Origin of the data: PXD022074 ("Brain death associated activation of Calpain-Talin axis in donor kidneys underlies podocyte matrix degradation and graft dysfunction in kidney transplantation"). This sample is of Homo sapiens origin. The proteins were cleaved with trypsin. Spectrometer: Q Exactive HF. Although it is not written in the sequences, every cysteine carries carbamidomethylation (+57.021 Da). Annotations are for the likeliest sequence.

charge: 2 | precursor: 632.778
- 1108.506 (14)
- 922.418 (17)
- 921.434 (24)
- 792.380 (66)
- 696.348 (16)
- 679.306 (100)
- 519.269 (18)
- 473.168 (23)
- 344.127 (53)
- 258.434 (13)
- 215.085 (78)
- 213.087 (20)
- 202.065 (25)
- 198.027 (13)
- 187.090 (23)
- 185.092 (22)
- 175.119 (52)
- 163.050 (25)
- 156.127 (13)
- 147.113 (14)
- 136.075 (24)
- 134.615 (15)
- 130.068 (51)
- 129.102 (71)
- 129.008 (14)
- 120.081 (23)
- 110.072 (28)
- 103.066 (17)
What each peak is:
ion	m/z
a1+	130.068
y1+	175.119
a2+	187.090
b2+	215.085
b3+	344.127
b4+	473.168
y4+	519.269
y5+	679.306
y6+	792.380
y7+	921.434
Possible sequences:
#1 [Delta:H(2)C(2)]-MGEEICACIR | high
Theoretical neutral mass: 1263.5410 Da; Share of listed intensity explained: 56%; Bond coverage: 6 of 9; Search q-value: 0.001; Species: Homo sapiens; Observed mass: 1263.541 Da